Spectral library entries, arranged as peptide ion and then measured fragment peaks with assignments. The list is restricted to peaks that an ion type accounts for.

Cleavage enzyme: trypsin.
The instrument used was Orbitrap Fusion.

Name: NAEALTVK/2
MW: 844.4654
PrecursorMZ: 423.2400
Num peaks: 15
129.102 46 y1-H2O
130.086 31 y1-NH3
147.112 100 y1
157.133 46 int(AL-CO)
158.092 81 a2
169.060 15 b2-NH3
185.128 11 int(AL)
186.087 34 b2
246.181 23 y2
347.229 40 y3
460.313 19 y4
531.350 66 y5
600.299 22 b6
642.381 29 y6-H2O
660.386 81 y6
Chance of being right: 99%